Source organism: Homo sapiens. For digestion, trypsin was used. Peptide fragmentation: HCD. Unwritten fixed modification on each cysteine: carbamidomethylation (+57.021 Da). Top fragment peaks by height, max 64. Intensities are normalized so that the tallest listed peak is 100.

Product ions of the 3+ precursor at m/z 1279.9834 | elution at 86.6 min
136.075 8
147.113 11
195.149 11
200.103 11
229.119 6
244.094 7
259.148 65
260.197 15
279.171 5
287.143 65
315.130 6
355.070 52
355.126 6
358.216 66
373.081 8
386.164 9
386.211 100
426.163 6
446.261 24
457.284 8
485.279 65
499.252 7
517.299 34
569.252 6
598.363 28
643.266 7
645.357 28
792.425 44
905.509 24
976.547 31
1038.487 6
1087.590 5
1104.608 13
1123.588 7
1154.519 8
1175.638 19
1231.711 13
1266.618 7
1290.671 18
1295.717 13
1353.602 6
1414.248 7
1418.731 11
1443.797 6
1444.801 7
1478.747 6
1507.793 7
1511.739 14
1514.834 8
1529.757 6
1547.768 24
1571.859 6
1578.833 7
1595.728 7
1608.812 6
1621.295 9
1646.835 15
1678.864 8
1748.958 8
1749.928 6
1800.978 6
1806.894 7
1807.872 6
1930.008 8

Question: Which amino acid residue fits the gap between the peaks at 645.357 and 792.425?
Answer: Taking the difference yields 147.068, in agreement with phenylalanine (F), residue mass 147.068.

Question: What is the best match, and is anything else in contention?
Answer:
  [Acetyl]-MLVVLLQANRDPDAGIDEAQVEQDAQALFQAGELK, probability 99%

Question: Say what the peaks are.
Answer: 147.113: y1 | 200.103: int. QA | 229.119: int. ID | 244.094: int. QD | 260.197: y2 | 287.143: b2 | 315.130: int. QDA | 358.216: a3 | 386.211: b3 | 446.261: y4 | 457.284: a4 | 485.279: b4 | 517.299: y5 | 598.363: b5 | 645.357: y6 | 792.425: y7 | 905.509: y8 | 976.547: y9 | 1104.608: y10 | 1175.638: y11 | 1290.671: y12 | 1295.717: b11 | 1418.731: y13 | 1507.793: b13 | 1529.757: y14-H2O | 1547.768: y14 | 1578.833: b14 | 1646.835: y15

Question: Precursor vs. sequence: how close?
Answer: Error +0.8 ppm vs. calculated m/z 1279.9824.

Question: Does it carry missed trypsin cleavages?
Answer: No cut occurred after R10, so the count is 1.

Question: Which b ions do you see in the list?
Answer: b2, b3, b4, b5, b11, b13 and b14.

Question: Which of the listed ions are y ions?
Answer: y1, y2, y4, y5, y6, y7, y8, y9, y10, y11, y12, y13, y14 and y15.